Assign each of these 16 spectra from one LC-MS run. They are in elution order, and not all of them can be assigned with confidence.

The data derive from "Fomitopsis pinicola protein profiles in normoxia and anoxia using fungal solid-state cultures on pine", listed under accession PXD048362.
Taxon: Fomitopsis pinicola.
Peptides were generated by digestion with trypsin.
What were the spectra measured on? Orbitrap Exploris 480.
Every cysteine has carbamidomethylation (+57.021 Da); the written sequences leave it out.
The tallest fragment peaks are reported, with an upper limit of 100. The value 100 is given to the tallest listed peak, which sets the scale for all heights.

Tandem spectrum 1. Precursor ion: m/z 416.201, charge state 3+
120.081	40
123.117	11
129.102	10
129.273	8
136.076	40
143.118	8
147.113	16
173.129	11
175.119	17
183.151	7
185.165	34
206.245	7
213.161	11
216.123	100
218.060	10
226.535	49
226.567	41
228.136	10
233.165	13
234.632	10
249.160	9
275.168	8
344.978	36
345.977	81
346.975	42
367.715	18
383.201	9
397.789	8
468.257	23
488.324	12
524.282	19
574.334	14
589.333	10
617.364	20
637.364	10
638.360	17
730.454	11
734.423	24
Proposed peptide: GCYDIGLPSHK
Confidence in the match: very likely, 90%
Close rivals: none found
Mods: only the fixed ones
Calculated monoisotopic mass: 1245.5812 Da
Bonds covered: 4 of 10
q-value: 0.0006
Identified fragments: {"y_1-H2O": 129.102, "immonium Y": 136.076, "y_1": 147.113, "b_2": 218.060, "y_4++": 234.632, "y_7-NH3++": 367.715, "y_4": 468.257, "y_6": 638.360, "y_7-NH3": 734.423}

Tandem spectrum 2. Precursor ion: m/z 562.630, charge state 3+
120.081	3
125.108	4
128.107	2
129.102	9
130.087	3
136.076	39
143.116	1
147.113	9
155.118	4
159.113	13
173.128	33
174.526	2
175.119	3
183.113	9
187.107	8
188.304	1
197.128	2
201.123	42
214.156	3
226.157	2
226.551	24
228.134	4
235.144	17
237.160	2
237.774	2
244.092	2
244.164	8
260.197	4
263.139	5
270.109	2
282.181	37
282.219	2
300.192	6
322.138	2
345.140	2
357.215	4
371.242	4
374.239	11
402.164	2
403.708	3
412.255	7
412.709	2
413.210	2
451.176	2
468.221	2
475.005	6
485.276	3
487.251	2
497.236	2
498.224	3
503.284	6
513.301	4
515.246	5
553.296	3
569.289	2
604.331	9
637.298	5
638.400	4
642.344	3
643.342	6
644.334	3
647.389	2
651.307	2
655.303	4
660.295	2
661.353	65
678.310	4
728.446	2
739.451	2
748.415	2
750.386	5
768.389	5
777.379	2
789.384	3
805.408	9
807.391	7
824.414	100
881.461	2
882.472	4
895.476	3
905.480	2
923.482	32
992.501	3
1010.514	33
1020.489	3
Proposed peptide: SLEHSTILYETPAPK
Confidence in the match: near certain, 99%
Close rivals: none found
Mods: none
Calculated monoisotopic mass: 1684.8672 Da
Bonds covered: 9 of 14
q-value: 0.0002
Identified fragments: {"y_1-H2O": 129.102, "y_1-NH3": 130.087, "immonium Y": 136.076, "y_1": 147.113, "a_2": 173.128, "b_2-H2O": 183.113, "b_2": 201.123, "y_2-H2O": 226.157, "y_2": 244.164, "y_4": 412.255, "y_5": 513.301, "b_6-H2O": 637.298, "y_6": 642.344, "b_6": 655.303, "b_7-H2O": 750.386, "b_7": 768.389, "y_7": 805.408, "b_8": 881.461}
Looks chimeric with: LSVYGTENLK, charge 2, m/z 562.30; its peaks: y_2 260.197, b_3 300.192, y_3 374.239, y_4 503.284, y_5 604.331, y_6 661.353, y_7 824.414, y_8 923.482, y_9 1010.514

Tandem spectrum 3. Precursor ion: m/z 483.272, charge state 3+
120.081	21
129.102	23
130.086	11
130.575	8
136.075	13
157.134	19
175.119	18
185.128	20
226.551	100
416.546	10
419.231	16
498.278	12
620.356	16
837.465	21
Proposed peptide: ALIAGGGAPEIHVSR
Confidence in the match: very likely, 90%
Close rivals: none found
Mods: none
Calculated monoisotopic mass: 1446.7943 Da
Bonds covered: 4 of 14
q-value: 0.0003
Identified fragments: {"a_2": 157.134, "y_1": 175.119, "b_2": 185.128, "y_7++": 419.231, "y_4": 498.278, "y_7": 837.465}

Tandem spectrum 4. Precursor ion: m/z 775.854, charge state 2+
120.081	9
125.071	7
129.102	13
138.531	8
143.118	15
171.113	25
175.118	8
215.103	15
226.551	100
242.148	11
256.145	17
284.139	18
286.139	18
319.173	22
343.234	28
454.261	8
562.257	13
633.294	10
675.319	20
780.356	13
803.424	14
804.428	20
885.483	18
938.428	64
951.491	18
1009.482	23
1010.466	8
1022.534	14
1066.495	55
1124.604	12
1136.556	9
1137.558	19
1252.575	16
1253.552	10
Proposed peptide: GGSPWGAGTFAGADGSR
Confidence in the match: near certain, 99%
Close rivals: none found
Mods: none
Calculated monoisotopic mass: 1549.6910 Da
Bonds covered: 10 of 16
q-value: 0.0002
Identified fragments: {"immonium F": 120.081, "y_1": 175.118, "y_3": 319.173, "y_6": 562.257, "y_7": 633.294, "y_14++": 675.319, "y_8": 780.356, "y_10": 938.428, "y_11": 1009.482, "y_12": 1066.495, "y_13": 1252.575}
Looks chimeric with: VAAGLDAFSSSAQPVK, charge 2, m/z 774.41; its peaks: b_2 171.113, b_3 242.148, y_3 343.234, y_8 803.424, y_11 1136.556

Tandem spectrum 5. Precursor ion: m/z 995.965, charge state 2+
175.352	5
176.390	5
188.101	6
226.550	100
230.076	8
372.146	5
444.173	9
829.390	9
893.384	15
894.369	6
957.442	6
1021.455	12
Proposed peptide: NDVDVGTGLVGAPACGDVM(ox)K
Confidence in the match: toss-up, 60%
Close rivals: none found
Identified fragments: {"b_2": 230.076, "b_4": 444.173, "y_8-CH4SO": 829.390, "y_8": 893.384, "y_10-CH4SO": 957.442, "y_10": 1021.455}

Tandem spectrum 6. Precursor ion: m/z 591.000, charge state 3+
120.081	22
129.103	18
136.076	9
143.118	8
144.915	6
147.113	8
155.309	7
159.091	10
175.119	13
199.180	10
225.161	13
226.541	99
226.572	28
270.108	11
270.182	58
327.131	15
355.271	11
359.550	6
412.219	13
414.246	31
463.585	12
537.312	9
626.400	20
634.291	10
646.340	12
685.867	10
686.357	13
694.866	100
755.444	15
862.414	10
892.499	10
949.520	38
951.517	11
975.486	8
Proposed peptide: VGLIPGDGIGHEVIPAAR
Confidence in the match: near certain, 99%
Close rivals: none found
Mods: none
Calculated monoisotopic mass: 1769.9788 Da
Bonds covered: 9 of 17
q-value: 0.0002
Identified fragments: {"a_2": 129.103, "y_1": 175.119, "int(PGD)": 270.108, "b_3": 270.182, "int(PGDG)": 327.131, "y_4": 414.246, "y_6": 626.400, "y_13++": 646.340, "y_14-H2O++": 685.867, "y_14-NH3++": 686.357, "y_14++": 694.866, "y_7": 755.444, "y_8": 892.499, "y_9": 949.520}

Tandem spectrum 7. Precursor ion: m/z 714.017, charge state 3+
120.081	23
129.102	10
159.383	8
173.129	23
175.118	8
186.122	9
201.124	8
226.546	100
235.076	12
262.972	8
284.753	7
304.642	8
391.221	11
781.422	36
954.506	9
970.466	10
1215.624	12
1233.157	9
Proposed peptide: SM(ox)EYSVIVFDTAPTGHTLR
Confidence in the match: toss-up, 60%
Close rivals: none found
Identified fragments: {"immonium F": 120.081, "y_1": 175.118, "y_3-H2O++": 186.122, "b_2": 235.076, "y_7++": 391.221, "y_7": 781.422, "y_11": 1215.624}

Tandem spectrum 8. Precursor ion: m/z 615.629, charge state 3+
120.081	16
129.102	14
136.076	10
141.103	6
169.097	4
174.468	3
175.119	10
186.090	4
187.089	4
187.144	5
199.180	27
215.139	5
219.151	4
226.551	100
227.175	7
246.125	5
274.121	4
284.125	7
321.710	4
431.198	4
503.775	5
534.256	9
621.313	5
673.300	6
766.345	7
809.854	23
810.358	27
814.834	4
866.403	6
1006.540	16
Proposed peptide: LISWYDNEWGYSRR
Confidence in the match: very likely, 90%
Close rivals: none found
Mods: none
Calculated monoisotopic mass: 1843.8642 Da
Bonds covered: 6 of 13
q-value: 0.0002
Identified fragments: {"immonium Y": 136.076, "y_1": 175.119, "a_2": 199.180, "b_2": 227.175, "y_8++": 534.256, "y_5-NH3": 621.313, "y_10++": 673.300, "y_11++": 766.345, "y_12++": 809.854, "y_12++ isotope": 810.358, "y_13++": 866.403}

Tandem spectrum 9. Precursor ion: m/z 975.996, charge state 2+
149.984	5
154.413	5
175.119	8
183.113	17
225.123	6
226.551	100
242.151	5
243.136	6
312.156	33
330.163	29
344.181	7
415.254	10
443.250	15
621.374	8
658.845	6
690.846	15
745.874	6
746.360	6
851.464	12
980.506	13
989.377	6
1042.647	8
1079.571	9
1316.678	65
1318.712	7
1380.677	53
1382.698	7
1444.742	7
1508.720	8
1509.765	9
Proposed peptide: VTEIQPGM(ox)VETEFSIVR
Confidence in the match: near certain, 99%
Close rivals: none found
Mods: oxidation on M8
Calculated monoisotopic mass: 1949.9768 Da
Bonds covered: 8 of 16
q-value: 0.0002
Identified fragments: {"y_1": 175.119, "b_2-H2O": 183.113, "int(EI-H2O)": 225.123, "int(IQ)": 242.151, "int(EI)": 243.136, "b_3-H2O": 312.156, "b_3": 330.163, "int(TEI)": 344.181, "a_4": 415.254, "b_4": 443.250, "y_5": 621.374, "y_12-CH4SO++": 658.845, "y_12++": 690.846, "y_13-H2O++": 745.874, "y_13-NH3++": 746.360, "y_7": 851.464, "y_8": 980.506, "y_9": 1079.571, "y_12-CH4SO": 1316.678, "y_12": 1380.677, "y_13-CH4SO": 1444.742}

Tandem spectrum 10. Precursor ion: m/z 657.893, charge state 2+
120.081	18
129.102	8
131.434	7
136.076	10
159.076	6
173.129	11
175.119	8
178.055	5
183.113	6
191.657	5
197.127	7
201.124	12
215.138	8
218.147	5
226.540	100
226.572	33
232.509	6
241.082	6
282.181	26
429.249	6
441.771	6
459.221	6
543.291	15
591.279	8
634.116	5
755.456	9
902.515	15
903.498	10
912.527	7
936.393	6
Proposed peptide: VTVIFVLGGPGAGK
Confidence in the match: very likely, 90%
Close rivals: none found
Mods: none
Calculated monoisotopic mass: 1313.7707 Da
Bonds covered: 5 of 13
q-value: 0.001
Identified fragments: {"immonium F": 120.081, "y_1-H2O": 129.102, "a_2": 173.129, "b_2-H2O": 183.113, "b_2": 201.124, "b_3-H2O": 282.181, "y_5": 429.249, "y_7": 543.291, "y_9": 755.456, "y_10": 902.515}

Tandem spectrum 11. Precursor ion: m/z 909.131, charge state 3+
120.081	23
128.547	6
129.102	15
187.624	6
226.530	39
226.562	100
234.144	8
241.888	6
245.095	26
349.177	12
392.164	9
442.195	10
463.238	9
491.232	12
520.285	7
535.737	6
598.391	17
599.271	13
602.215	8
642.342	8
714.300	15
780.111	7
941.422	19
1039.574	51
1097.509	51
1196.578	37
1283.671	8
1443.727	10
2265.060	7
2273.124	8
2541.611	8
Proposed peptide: KVVISAPSADAPM(ox)FVVGVNLDSYDSK
Confidence in the match: very likely, 90%
Close rivals: none found
Mods: oxidation on M13
Calculated monoisotopic mass: 2724.3680 Da
Bonds covered: 10 of 25
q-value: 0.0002
Identified fragments: {"immonium F": 120.081, "y_1-H2O": 129.102, "y_2": 234.144, "int(PM(ox))": 245.095, "y_3": 349.177, "int(PM(ox)F)": 392.164, "int(PSADA)": 442.195, "int(PM(ox)FV)": 491.232, "b_11++": 520.285, "b_6": 598.391, "y_5": 599.271, "b_13++": 642.342, "y_6": 714.300, "y_8": 941.422, "b_11": 1039.574, "y_10": 1097.509, "y_11": 1196.578, "b_13": 1283.671}

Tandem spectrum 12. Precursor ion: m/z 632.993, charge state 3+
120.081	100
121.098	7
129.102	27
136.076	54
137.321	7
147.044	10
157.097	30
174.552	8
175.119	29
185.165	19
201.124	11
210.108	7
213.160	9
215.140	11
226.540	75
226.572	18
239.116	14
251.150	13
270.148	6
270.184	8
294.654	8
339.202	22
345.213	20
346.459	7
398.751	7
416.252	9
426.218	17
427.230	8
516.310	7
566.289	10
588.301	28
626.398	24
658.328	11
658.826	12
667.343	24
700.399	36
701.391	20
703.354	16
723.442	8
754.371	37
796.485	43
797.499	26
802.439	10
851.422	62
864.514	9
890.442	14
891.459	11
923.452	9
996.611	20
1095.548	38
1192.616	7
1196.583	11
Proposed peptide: VGFFLHTPFPSSEIYR
Confidence in the match: very likely, 90%
Close rivals: none found
Mods: none
Calculated monoisotopic mass: 1895.9570 Da
Bonds covered: 7 of 15
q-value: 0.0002
Identified fragments: {"immonium F": 120.081, "a_2": 129.102, "immonium Y": 136.076, "b_2": 157.097, "y_1": 175.119, "int(HT)": 239.116, "int(LH)": 251.150, "y_7++": 426.218, "y_11-H2O++": 658.328, "y_11-NH3++": 658.826, "y_5": 667.343, "b_6": 701.391, "y_6": 754.371, "b_7": 802.439, "y_7": 851.422, "y_15-H2O++": 890.442, "y_9": 1095.548, "y_10": 1196.583}

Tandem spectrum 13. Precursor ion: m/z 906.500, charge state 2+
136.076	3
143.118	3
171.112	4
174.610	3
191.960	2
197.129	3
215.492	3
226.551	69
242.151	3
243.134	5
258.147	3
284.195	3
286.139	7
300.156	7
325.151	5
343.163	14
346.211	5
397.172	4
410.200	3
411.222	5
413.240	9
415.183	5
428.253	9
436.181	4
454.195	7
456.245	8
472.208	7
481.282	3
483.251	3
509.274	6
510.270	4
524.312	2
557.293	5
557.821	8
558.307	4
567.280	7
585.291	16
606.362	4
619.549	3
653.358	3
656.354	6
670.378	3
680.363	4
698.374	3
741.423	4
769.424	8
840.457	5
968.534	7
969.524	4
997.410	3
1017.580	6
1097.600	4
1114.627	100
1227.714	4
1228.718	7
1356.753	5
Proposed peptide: GDLGIEIPPSQVFLAQK
Confidence in the match: near certain, 99%
Close rivals: none found
Mods: none
Calculated monoisotopic mass: 1810.9829 Da
Bonds covered: 8 of 16
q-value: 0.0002
Identified fragments: {"int(LG-CO)": 143.118, "int(LG)": 171.112, "int(IE)": 243.134, "a_3": 258.147, "int(LGI)": 284.195, "b_3": 286.139, "int(GIE)": 300.156, "b_4-H2O": 325.151, "b_4": 343.163, "y_3": 346.211, "int(LGIE)": 413.240, "a_5": 428.253, "b_5": 456.245, "int(PPSQV)": 509.274, "a_6": 557.293, "y_10++": 557.821, "b_6-H2O": 567.280, "b_6": 585.291, "y_5": 606.362, "y_12-NH3++": 670.378, "b_7-H2O": 680.363, "b_7": 698.374, "y_9": 1017.580, "y_10-NH3": 1097.600, "y_10": 1114.627, "y_11": 1227.714, "y_12": 1356.753}

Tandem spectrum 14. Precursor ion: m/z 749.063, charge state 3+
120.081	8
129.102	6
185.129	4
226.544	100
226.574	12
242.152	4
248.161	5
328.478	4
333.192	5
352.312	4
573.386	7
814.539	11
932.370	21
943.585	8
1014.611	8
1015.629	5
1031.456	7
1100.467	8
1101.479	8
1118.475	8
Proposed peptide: IRCEEEDVSLAEGALIVLTK
Confidence in the match: very likely, 90%
Close rivals: none found
Mods: only the fixed ones
Calculated monoisotopic mass: 2244.1671 Da
Bonds covered: 8 of 19
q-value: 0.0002
Identified fragments: {"y_1-H2O": 129.102, "y_2": 248.161, "y_5": 573.386, "y_8": 814.539, "b_7": 932.370, "y_9": 943.585, "y_10": 1014.611, "b_8": 1031.456, "b_9-H2O": 1100.467, "b_9-H2O isotope": 1101.479, "b_9": 1118.475}

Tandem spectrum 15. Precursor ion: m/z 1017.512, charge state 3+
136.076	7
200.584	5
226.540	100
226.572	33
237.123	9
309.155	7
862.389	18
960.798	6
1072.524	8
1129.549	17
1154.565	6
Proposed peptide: VMGPTAQNNLQPQTISQLGPLPSGWEMR
Confidence in the match: toss-up, 60%
Close rivals: none found
Identified fragments: {"y_7": 862.389, "y_9": 1072.524, "y_10": 1129.549, "b_11": 1154.565}

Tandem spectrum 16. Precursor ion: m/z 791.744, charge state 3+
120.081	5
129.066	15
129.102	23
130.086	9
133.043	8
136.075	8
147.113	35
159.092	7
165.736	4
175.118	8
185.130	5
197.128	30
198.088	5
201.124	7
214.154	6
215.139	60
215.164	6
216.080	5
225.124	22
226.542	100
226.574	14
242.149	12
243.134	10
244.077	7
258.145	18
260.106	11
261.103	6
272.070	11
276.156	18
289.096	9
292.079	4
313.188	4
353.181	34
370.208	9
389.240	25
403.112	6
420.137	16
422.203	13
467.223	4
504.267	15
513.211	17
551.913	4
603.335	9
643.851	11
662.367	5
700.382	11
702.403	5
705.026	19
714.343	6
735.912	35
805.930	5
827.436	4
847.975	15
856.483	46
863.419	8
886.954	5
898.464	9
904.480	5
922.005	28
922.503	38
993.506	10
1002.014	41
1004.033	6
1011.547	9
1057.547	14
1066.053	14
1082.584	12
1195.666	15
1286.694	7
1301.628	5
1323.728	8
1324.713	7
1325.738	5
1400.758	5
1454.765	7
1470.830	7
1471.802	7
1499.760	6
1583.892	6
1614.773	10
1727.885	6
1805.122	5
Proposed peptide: ELQCMQLALALRDEVVDLEK
Confidence in the match: near certain, 99%
Close rivals: none found
Mods: only the fixed ones
Calculated monoisotopic mass: 2372.2080 Da
Bonds covered: 13 of 19
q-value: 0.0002
Identified fragments: {"y_1-H2O": 129.102, "y_1-NH3": 130.086, "immonium C(cam)": 133.043, "y_1": 147.113, "int(LA)": 185.130, "int(LQ-CO)": 214.154, "a_2": 215.139, "b_2-H2O": 225.124, "int(LQ)": 242.149, "b_2": 243.134, "y_2-H2O": 258.145, "int(MQ)": 260.106, "int(QC-CO)": 261.103, "y_2": 276.156, "int(QC)": 289.096, "int(CM)": 292.079, "int(QLA)": 313.188, "b_3-H2O": 353.181, "y_3": 389.240, "int(QCM)": 420.137, "y_4": 504.267, "b_4-H2O": 513.211, "y_5": 603.335, "y_11++": 643.851, "y_6": 702.403, "y_13++": 735.912, "y_15-NH3++": 847.975, "y_15++": 856.483, "y_16++": 922.005, "y_16++ isotope": 922.503, "y_17-NH3++": 993.506, "y_17++": 1002.014, "y_18++": 1066.053, "y_11": 1286.694, "y_14": 1583.892}